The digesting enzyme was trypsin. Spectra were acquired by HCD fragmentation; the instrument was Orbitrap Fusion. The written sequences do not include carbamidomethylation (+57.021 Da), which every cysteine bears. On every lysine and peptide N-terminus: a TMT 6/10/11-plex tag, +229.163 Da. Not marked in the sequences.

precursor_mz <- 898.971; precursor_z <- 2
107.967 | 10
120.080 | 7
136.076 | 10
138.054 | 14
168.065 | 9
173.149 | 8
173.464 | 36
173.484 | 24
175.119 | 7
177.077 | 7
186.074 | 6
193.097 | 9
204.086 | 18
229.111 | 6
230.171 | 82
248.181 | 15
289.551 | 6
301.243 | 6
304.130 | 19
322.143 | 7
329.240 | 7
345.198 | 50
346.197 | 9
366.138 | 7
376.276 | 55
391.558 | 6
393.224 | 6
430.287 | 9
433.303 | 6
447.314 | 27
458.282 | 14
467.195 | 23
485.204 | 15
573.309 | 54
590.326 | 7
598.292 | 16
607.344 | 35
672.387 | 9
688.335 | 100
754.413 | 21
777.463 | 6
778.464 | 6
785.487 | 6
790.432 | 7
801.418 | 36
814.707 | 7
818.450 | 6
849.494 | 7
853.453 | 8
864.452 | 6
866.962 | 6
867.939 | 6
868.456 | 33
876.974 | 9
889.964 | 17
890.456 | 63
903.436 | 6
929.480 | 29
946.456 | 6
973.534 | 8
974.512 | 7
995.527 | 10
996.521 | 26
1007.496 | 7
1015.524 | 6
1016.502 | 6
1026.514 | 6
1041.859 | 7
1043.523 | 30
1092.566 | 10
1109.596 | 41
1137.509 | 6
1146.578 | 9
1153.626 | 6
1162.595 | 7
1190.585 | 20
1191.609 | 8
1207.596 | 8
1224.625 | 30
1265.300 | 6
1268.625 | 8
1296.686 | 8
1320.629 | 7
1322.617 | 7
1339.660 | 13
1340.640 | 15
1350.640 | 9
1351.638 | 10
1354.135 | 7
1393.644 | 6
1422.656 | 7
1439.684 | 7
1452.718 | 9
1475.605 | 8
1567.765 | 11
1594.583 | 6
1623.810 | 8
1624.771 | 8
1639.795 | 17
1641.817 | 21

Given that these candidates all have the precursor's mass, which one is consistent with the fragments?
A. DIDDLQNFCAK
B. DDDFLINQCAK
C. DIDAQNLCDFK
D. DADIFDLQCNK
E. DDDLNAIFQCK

(A)

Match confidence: 0.99
Fragment assignments: [(376.276, "y1"), (447.314, "y2"), (607.344, "y3"), (754.413, "y4"), (868.456, "y5"), (996.521, "y6"), (1109.596, "y7"), (1224.625, "y8"), (1339.660, "y9"), (345.198, "b1"), (458.282, "b2"), (573.309, "b3"), (688.335, "b4"), (801.418, "b5"), (929.480, "b6"), (1043.523, "b7"), (1190.585, "b8"), (1092.566, "y7-NH3"), (1207.596, "y8-NH3"), (1322.617, "y9-NH3"), (430.287, "a2"), (1015.524, "a7"), (1162.595, "a8"), (889.964, "precursor-H2O++"), (890.456, "precursor-NH3++"), (120.080, "Imm-F"), (230.171, "whole tag")]